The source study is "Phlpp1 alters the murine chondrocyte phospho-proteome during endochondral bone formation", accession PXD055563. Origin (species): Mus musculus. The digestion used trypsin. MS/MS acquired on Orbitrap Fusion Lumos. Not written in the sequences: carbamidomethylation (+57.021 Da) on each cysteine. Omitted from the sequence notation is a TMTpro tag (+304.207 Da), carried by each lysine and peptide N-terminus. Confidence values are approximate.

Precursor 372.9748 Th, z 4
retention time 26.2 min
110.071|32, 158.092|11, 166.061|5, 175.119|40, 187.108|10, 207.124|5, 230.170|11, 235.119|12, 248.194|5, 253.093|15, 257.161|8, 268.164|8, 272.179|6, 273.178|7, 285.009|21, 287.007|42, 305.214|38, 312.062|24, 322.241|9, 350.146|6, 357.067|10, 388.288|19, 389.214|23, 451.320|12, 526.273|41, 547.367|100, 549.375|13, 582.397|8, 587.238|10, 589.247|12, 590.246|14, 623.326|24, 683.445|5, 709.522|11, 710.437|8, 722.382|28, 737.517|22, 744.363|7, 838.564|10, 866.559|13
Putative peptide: KEPHDVR, 0.99
Chemical formula: C53[13C]14H111N15[15N]4O18; Precursor mass error: -0.3 ppm; Explained intensity: 39%; Cleavages seen: 5 of 6; Protein: ATP-dependent RNA helicase DHX29 (Dhx29, Q6PGC1); Protein positions: 357-363; Organism: Mus musculus
Peak labels:
m/z 110.071: H immonium
m/z 158.092: y1-NH3
m/z 175.119: y1
m/z 257.161: y2-NH3
m/z 305.214: cleaved tag
m/z 350.146: int PHD
m/z 389.214: y3
m/z 526.273: y4
m/z 623.326: y5
m/z 709.522: a1
m/z 737.517: b1
m/z 838.564: a2
m/z 866.559: b2